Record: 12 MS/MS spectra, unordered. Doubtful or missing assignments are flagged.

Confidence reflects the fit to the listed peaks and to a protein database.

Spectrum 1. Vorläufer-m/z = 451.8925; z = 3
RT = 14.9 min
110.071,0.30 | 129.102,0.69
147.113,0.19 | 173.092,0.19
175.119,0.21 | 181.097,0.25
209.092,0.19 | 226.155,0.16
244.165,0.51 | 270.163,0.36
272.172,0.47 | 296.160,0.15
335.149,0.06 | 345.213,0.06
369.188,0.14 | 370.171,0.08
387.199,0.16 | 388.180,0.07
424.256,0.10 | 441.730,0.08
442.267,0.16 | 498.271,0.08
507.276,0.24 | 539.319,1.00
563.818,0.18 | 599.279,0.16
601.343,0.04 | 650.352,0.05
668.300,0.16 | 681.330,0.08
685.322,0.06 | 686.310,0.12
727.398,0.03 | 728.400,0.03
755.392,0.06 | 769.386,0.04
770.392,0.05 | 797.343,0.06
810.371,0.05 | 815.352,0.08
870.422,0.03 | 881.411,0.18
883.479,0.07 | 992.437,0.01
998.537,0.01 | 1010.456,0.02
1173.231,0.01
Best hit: KGNSPN[+0.9840]SEPPTPK, 0.98
Mods: deamidation on N6
Protein's organism: Homo sapiens
Observed mass: 1352.656 Da
Annotation:
ion	m/z
y1-H2O	129.102
y1	147.113
y2-H2O	226.155
y2	244.165
y5^2	270.163
a3	272.172
internal-PPT	296.160
b7-NH3^2	335.149
y3	345.213
b4-H2O	369.188
b4-NH3	370.171
b4	387.199
y4-H2O	424.256
y4	442.267
y5	539.319
b6	599.279
y6-H2O	650.352
b7-H2O	668.300
b7	686.310
y7	755.392
b8-H2O	797.343
b8	815.352
y8	870.422
b10-NH3	992.437

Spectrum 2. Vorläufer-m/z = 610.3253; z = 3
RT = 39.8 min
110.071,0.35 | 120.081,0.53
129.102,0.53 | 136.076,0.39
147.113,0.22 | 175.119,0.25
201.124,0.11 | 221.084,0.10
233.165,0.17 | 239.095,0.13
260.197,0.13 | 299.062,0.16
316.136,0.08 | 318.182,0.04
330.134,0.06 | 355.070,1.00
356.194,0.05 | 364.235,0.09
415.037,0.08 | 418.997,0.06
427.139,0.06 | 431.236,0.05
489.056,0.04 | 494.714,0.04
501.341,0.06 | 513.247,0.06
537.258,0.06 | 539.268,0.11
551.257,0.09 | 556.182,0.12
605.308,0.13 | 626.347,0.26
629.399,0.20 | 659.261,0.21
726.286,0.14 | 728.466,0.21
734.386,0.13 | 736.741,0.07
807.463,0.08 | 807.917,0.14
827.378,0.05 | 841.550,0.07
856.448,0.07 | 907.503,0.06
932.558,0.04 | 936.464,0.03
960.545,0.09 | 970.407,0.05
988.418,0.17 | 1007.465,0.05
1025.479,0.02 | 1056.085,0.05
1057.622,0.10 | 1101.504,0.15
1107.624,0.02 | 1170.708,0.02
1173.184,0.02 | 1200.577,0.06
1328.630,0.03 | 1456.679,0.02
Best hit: C[+39.9949]KSYHLSELVQQILK, 0.70; something unlisted, 0.30
Observed mass: 1827.954 Da
Annotation:
ion	m/z
immonium H	110.071
y1-H2O	129.102
immonium Y	136.076
y1	147.113
y2	260.197
b5^2	330.134
internal-VQQ	356.194
b8^2	494.714
y4	501.341
b9^2	551.257
y5	629.399
b5	659.261
y6	728.466
y7	841.550
b8-H2O	970.407
b8	988.418
y9	1057.622
b9	1101.504
y10	1170.708
b10	1200.577
b11	1328.630
b12	1456.679

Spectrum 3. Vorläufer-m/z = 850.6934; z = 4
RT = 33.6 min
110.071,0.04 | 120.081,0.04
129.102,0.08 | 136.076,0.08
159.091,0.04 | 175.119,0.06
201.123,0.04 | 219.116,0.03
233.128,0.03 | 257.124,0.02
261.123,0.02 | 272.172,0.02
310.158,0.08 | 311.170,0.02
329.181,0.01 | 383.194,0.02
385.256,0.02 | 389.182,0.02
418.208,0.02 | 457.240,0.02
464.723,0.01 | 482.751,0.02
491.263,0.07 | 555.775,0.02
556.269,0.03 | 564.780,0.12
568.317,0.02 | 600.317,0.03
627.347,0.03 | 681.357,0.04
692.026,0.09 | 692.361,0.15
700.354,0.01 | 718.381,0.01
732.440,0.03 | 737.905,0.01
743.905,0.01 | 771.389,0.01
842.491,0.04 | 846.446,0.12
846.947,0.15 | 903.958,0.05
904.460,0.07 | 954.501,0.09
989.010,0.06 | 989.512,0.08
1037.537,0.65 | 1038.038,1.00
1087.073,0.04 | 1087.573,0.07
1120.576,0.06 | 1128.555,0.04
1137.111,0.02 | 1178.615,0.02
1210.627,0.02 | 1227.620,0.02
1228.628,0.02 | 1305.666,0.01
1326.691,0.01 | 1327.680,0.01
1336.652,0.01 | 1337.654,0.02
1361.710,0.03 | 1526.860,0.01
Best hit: VTQQGLK[+226.0776]M[+15.9949]VVPGLDGAQIPRDPSQQELPR, 0.90
Mods: biotinylation on K7 and oxidation on M8
Protein's organism: Homo sapiens
Observed mass: 3398.744 Da
Annotation:
ion	m/z
y1	175.119
b2	201.123
internal-QQ	257.124
y2	272.172
b3-H2O	311.170
b3	329.181
internal-PGLD	383.194
y3	385.256
b4	457.240
b7-NH3^2	482.751
b7^2	491.263
b8-H2O^2	555.775
b8-NH3^2	556.269
b8^2	564.780
b6	627.347
y19^3	692.026
y19^3+i	692.361
internal-K[+226.0776]M[+15.9949]VV	700.354
y12^2	718.381
y15^2	846.446
y15^2+i	846.947
y16^2	903.958
y16^2+i	904.460
y8	954.501
y18^2	989.010
y18^2+i	989.512
y19^2	1037.537
y19^2+i	1038.038
y20^2	1087.073
y20^2+i	1087.573
b8	1128.555
b9	1227.620
b9+i	1228.628
b10	1326.691

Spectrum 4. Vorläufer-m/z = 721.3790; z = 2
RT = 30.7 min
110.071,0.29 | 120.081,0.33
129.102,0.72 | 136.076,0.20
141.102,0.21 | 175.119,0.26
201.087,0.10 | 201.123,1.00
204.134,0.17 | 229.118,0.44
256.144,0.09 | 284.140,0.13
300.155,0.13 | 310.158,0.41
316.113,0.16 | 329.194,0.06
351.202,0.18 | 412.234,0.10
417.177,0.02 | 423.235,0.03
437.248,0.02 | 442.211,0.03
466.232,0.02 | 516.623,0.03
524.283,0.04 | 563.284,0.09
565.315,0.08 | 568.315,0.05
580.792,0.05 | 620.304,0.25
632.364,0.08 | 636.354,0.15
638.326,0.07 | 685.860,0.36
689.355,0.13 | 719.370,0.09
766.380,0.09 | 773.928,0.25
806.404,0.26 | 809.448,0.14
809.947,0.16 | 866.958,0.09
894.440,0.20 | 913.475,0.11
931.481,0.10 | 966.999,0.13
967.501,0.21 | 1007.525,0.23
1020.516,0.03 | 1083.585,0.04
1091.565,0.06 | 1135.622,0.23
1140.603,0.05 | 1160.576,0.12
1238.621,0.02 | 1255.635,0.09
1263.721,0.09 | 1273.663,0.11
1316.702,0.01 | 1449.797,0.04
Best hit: APLK[+226.0776]SVGPDFGK, 0.90
Mods: biotinylation on K4
Protein's organism: Homo sapiens
Observed mass: 1440.743 Da
Annotation:
ion	m/z
immonium F	120.081
y1-H2O	129.102
a2	141.102
y2	204.134
y3	351.202
internal-GPDF	417.177
y4	466.232
y5	563.284
internal-PLK[+226.0776]	565.315
y9^2	580.792
y6	620.304
b4	636.354
y11^2	685.860
y7	719.370
y8	806.404
y9	1160.576
b10	1238.621
y10	1273.663

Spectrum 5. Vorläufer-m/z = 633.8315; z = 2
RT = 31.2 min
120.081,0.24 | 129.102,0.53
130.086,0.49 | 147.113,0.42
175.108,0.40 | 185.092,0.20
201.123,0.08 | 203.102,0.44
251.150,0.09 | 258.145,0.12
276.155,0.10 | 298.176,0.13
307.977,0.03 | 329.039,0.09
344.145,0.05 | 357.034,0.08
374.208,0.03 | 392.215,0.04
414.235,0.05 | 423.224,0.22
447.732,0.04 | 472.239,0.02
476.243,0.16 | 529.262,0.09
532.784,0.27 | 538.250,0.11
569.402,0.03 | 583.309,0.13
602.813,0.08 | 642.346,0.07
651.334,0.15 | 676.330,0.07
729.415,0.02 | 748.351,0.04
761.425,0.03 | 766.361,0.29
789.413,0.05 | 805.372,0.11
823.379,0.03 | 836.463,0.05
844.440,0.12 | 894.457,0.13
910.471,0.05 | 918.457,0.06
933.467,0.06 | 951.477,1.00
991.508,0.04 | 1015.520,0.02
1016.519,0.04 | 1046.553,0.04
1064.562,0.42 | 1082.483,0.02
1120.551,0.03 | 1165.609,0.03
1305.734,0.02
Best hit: TTIGKDLDFEK, 0.99
Mods: none
Observed mass: 1265.648 Da
Specificity: one end was not made by the enzyme
Annotation:
ion	m/z
immonium F	120.081
y1-H2O	129.102
y1-NH3	130.086
y1	147.113
a2	175.108
b2-H2O	185.092
b2	203.102
y2-H2O	258.145
y2	276.155
b3-H2O	298.176
internal-DLD	344.145
internal-IGKD	414.235
y3	423.224
y7^2	447.732
internal-KDLD	472.239
y8^2	476.243
y9^2	532.784
y4	538.250
y10^2	583.309
y5	651.334
b7	729.415
y6-H2O	748.351
y6	766.361
b8	844.440
y7	894.457
y8-H2O	933.467
y8	951.477
b9	991.508
y9-H2O	1046.553
y9	1064.562
b10	1120.551
y10	1165.609

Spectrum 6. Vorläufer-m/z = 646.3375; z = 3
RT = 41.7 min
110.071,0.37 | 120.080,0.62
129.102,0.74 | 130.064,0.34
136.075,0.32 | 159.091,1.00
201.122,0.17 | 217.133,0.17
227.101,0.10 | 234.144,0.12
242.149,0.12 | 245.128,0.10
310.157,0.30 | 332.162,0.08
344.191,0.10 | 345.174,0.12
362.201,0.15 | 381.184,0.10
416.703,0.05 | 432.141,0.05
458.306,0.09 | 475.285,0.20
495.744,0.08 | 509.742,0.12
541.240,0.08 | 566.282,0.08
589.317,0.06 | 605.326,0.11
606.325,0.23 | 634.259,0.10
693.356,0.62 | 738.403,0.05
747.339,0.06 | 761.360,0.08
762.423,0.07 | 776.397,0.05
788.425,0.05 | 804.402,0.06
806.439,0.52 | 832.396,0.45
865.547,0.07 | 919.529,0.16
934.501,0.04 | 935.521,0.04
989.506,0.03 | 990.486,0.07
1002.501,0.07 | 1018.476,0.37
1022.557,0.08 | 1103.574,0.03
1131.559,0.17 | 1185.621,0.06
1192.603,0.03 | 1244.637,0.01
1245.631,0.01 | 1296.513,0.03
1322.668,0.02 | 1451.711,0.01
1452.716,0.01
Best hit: KYDK[+226.0776]AWLLSMIQSK, 0.85; something unlisted, 0.15
Mods: biotinylation on K4
Protein's organism: Homo sapiens
Observed mass: 1935.991 Da
Annotation:
ion	m/z
y1-H2O	129.102
immonium Y	136.075
immonium W	159.091
internal-LS	201.122
y2	234.144
internal-IQ	242.149
internal-LSM	332.162
y3-H2O	344.191
y3-NH3	345.174
y3	362.201
b4^2	381.184
b5^2	416.703
y4	475.285
b6^2	509.742
internal-DK[+226.0776]A	541.240
b7^2	566.282
y5	606.325
y6	693.356
b4	761.360
y7-H2O	788.425
a5	804.402
y7	806.439
b5	832.396
y8	919.529
a6	990.486
b6	1018.476
b7	1131.559
b8	1244.637
b8+i	1245.631

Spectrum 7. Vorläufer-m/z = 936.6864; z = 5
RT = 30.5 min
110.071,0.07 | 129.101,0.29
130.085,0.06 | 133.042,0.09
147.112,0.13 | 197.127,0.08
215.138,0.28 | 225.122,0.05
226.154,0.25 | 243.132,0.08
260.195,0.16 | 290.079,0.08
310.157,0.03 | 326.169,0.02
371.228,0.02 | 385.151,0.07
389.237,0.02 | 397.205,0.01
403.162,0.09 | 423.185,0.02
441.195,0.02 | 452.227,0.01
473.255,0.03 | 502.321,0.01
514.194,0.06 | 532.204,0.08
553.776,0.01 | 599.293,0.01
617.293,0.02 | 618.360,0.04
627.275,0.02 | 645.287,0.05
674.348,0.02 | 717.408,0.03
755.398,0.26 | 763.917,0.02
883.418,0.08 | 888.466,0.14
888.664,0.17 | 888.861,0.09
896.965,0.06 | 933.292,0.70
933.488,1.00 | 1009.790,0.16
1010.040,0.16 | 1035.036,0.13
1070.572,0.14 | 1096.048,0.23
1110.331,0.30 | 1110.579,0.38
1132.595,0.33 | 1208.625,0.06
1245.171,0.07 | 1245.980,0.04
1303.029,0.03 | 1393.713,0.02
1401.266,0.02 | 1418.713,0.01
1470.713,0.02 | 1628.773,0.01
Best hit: ELC[+57.0215]ELK[+226.0776]PKFQEHIIQAPKPVEAIKRPSPDEPMTNLELK, 0.20; ELC[+57.0215]ELKPK[+226.0776]FQEHIIQAPKPVEAIKRPSPDEPMTNLELK, 0.15; something unlisted, 0.65
Observed mass: 4678.396 Da
Annotation (first sequence):
ion	m/z
immonium H	110.071
y1-H2O	129.101
y1-NH3	130.085
immonium C(cam)	133.042
y1	147.112
internal-PV	197.127
a2	215.138
b2-H2O	225.122
internal-PK	226.154
b2	243.132
y2	260.195
internal-C[+57.0215]E	290.079
internal-PVE	326.169
y3-H2O	371.228
b3-H2O	385.151
y3	389.237
internal-PVEA	397.205
b3	403.162
internal-K[+226.0776]P	452.227
y8^2	473.255
y4	502.321
b4-H2O	514.194
b4	532.204
a5	617.293
b5-H2O	627.275
b5	645.287
y6	717.408
y20^3	755.398
b12^2	883.418
b25^3	1070.572
b16^2	1096.048
y20^2	1132.595
b18^2	1208.625
y22^2	1245.171
y25^2	1401.266
y13	1470.713
b11	1628.773

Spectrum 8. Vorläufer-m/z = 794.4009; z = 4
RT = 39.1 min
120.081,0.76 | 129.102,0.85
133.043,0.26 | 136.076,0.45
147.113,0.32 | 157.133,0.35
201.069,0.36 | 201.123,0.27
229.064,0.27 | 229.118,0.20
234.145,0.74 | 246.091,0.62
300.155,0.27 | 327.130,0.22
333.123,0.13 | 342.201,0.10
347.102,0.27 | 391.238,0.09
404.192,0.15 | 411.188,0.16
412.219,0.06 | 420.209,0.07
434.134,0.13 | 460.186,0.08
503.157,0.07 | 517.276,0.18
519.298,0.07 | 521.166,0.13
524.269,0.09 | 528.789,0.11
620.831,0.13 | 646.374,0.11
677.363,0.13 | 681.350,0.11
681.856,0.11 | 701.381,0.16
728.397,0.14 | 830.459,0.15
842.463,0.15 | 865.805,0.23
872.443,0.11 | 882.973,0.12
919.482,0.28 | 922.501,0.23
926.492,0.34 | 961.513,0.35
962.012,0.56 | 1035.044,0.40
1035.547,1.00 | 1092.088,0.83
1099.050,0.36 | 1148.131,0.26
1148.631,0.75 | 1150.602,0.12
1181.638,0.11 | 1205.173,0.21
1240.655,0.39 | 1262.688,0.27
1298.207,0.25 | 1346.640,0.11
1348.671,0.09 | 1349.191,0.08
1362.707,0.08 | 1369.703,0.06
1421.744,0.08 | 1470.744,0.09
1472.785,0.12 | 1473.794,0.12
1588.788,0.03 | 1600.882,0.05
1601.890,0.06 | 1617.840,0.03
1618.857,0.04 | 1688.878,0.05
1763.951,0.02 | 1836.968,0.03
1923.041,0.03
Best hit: MNSSC[+57.0215]ADILLFASYKWN[+0.9840]VSRPSLLADSK, 0.85; MNSSC[+57.0215]ADILLFASYKWNVSRPSLLADSK via the M+1 peak, 0.05
Mods: carbamidomethylation on C5 and deamidation on N17
Protein's organism: Homo sapiens
Observed mass: 3173.574 Da
Annotation (first sequence):
ion	m/z
immonium F	120.081
y1-H2O	129.102
immonium C(cam)	133.043
immonium Y	136.076
y1	147.113
internal-SL	201.123
b2-NH3	229.064
internal-DI	229.118
y2	234.145
b2	246.091
internal-ADI	300.155
b3	333.123
y4	420.209
y10-NH3^2	528.789
y6	646.374
y19^3	728.397
y8	830.459
y23^3	865.805
y15^2	882.973
y16^2	926.492
y17^2	962.012
y18^2	1035.547
y19^2	1092.088
y20^2	1148.631
y21^2	1205.173
y22^2	1262.688
y23^2	1298.207
y24-NH3^2	1369.703
y25^2	1421.744
y13	1473.794
y14	1601.890
y17	1923.041

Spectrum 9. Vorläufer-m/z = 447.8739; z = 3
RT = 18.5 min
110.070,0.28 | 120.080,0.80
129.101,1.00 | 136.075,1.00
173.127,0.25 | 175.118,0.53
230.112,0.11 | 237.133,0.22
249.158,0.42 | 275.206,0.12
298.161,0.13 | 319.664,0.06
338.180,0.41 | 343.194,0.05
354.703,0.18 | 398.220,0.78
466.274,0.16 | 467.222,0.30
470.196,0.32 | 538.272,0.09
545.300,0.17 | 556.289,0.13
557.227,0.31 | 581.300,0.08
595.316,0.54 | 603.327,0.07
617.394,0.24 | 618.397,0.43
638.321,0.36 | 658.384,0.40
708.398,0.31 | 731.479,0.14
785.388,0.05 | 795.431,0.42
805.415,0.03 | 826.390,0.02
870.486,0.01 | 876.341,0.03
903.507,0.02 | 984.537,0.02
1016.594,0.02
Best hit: [+26.0157]-RGDDSFGDKYR, 0.65; something unlisted, 0.35
Observed mass: 1340.600 Da
Annotation:
ion	m/z
immonium F	120.080
immonium Y	136.075
y1	175.118
y5^2	319.664
y2	338.180
y3	466.274
b4	470.196
b5	557.227
y4	581.300
y5	638.321
y6	785.388
b8	876.341

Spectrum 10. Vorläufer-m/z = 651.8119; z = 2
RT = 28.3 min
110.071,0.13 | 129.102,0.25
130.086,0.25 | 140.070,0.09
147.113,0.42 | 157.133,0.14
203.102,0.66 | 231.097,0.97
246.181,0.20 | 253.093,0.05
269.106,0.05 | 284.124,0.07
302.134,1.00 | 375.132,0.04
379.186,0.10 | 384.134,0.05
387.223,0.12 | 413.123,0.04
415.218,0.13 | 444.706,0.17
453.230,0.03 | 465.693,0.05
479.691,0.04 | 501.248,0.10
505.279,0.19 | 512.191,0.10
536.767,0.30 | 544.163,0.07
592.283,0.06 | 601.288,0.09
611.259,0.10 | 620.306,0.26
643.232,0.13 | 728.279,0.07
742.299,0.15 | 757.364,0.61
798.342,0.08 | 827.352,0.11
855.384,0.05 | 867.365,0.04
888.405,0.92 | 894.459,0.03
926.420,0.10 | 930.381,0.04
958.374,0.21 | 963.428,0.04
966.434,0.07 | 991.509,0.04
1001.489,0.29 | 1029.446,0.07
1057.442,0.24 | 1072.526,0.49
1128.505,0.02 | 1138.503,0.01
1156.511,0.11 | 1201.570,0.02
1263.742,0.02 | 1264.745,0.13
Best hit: TEAIMHDC[+57.0215]VVK, 0.99
Mods: carbamidomethylation on C8
Observed mass: 1301.609 Da
Specificity: one end was not made by the enzyme
Annotation:
ion	m/z
immonium H	110.071
y1-H2O	129.102
y1-NH3	130.086
y1	147.113
a2	203.102
b2	231.097
y2	246.181
internal-HD	253.093
internal-MH	269.106
b3-H2O	284.124
b3	302.134
internal-DC[+57.0215]V	375.132
y6^2	379.186
internal-MHD	384.134
a4	387.223
internal-HDC[+57.0215]	413.123
b4	415.218
y7^2	444.706
internal-AIMH	453.230
b8^2	479.691
y8^2	501.248
y4	505.279
internal-HDC[+57.0215]V	512.191
y9^2	536.767
internal-MHDC[+57.0215]	544.163
y10-H2O^2	592.283
y10^2	601.288
y5	620.306
y6	757.364
b7	798.342
y7	888.405
a8	930.381
b8	958.374
y8	1001.489
a9	1029.446
b9	1057.442
y9	1072.526
b10-H2O	1138.503
b10	1156.511
y10	1201.570

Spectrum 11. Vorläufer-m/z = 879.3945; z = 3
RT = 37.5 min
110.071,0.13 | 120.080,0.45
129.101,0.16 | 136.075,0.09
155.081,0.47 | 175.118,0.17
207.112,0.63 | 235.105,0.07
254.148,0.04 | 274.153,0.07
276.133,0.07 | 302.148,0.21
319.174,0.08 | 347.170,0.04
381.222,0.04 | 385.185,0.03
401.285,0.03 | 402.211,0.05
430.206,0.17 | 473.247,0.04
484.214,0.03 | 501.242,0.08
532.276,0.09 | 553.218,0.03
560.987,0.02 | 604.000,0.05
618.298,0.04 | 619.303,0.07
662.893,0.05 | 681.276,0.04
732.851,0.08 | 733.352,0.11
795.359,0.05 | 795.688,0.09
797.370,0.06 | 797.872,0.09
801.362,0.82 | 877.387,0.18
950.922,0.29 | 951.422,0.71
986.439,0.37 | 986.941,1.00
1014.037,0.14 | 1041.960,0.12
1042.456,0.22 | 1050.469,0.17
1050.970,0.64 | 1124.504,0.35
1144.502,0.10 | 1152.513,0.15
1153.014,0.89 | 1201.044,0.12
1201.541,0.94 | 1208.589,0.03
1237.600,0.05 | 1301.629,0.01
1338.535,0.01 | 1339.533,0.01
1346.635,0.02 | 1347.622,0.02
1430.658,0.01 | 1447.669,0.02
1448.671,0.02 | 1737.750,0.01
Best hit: SFPGFQAFC[+57.0215]ETQ[+0.9840]GDRLLQC[+57.0215]MSR, 0.85; SFPGFQAFC[+57.0215]ETQGDRLLQ[+0.9840]C[+57.0215]MSR, 0.05
Mods: carbamidomethylation on C9, deamidation on Q12 and carbamidomethylation on C19
Protein's organism: Homo sapiens
Observed mass: 2635.162 Da
Annotation (first sequence):
ion	m/z
immonium F	120.080
internal-PG	155.081
y1	175.118
a2	207.112
b2	235.105
internal-FQ	276.133
internal-FPG	302.148
internal-FQA	347.170
y8^2	532.276
y4	553.218
y10^2	618.298
y5	681.276
y12^2	733.352
y13^2	797.872
y20^3	801.362
y15^2	951.422
y16^2	986.941
y17-H2O^2	1041.960
b9	1042.456
y17^2	1050.970
y18^2	1124.504
y19-NH3^2	1144.502
y19^2	1153.014
y20^2	1201.541
y11-H2O	1346.635
y11-NH3	1347.622
y12-H2O	1447.669
y12-NH3	1448.671
y14-NH3	1737.750

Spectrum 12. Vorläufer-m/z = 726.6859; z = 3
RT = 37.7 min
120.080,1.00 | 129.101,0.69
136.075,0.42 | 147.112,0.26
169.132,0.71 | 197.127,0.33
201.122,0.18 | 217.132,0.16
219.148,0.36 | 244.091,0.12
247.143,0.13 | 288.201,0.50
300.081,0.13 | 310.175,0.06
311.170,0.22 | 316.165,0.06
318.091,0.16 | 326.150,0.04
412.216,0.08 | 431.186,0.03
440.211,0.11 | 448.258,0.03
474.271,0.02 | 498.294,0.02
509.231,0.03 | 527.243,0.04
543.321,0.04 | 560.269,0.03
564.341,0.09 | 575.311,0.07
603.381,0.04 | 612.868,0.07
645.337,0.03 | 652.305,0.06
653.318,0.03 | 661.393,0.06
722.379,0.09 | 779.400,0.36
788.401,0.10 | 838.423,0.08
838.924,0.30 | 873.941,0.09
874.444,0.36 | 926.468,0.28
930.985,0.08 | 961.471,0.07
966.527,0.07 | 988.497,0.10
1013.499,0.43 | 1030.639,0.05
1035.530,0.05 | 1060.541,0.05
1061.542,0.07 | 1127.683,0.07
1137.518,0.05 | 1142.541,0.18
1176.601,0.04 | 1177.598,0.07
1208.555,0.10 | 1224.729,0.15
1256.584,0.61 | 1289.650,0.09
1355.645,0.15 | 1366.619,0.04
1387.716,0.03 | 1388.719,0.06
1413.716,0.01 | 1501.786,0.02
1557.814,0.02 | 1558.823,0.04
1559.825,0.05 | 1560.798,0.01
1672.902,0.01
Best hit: DSDLATQN[+0.9840]RPLWQC[+57.0215]FLGR, 0.25; DSDLATQ[+0.9840]NRPLWQC[+57.0215]FLGR, 0.10; DSDLATQNRPLWQ[+0.9840]C[+57.0215]FLGR, 0.05; something unlisted, 0.60
Observed mass: 2177.036 Da
Annotation (first sequence):
ion	m/z
immonium F	120.080
b3-H2O	300.081
b3	318.091
y12^2	788.401
y13^2	838.924
y14^2	874.444
y15^2	930.985
y16^2	988.497
y9	1176.601

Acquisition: Organism(s): Homo sapiens. enzyme=trypsin. Fragmentation used: HCD.